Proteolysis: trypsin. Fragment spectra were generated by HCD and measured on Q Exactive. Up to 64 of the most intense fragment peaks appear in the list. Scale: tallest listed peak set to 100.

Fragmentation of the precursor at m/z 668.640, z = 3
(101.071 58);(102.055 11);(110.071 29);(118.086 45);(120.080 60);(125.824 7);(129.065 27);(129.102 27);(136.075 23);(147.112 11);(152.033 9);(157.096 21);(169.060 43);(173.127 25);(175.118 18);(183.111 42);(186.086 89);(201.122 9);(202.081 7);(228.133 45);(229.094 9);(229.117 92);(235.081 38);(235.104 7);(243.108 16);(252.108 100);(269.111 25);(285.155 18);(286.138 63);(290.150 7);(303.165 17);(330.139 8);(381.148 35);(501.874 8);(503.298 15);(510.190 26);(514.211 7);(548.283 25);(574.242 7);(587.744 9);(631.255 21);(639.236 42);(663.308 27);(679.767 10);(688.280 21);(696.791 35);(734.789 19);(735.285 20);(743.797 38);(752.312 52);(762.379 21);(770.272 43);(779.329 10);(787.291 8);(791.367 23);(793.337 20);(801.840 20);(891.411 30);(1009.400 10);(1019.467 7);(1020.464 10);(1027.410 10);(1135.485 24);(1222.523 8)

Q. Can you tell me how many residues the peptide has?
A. The peptide has 17 residues.

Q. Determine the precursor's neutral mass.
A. A neutral mass of 2002.898 Da follows from (m/z − 1.00728) × 3.

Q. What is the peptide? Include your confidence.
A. NHEEEMKEFSNQVVGQV
Confidence: 0.99

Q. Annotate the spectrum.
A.
  101.071 Imm-Q
  102.055 Imm-E
  110.071 Imm-H
  118.086 y1
  120.080 Imm-F
  129.102 internal VG-CO
  157.096 internal VG
  186.086 internal GQ
  202.081 internal SN
  228.133 y2-H2O
  229.117 y2-NH3
  235.081 b2-NH3
  243.108 internal NQ
  252.108 b2
  285.155 y3-H2O
  286.138 y3-NH3
  303.165 y3
  330.139 internal SNQ
  381.148 b3
  510.190 b4
  514.211 b8²⁺
  587.744 b9²⁺
  631.255 b10²⁺
  639.236 b5
  679.767 b11-NH3²⁺
  688.280 b11²⁺
  743.797 b12-NH3²⁺
  752.312 b12²⁺
  770.272 b6
  793.337 b13-NH3²⁺
  801.840 b13²⁺
  1009.400 b8-H2O
  1027.410 b8

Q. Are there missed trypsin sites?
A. 1, after K7.

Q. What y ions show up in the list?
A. y1 and y3.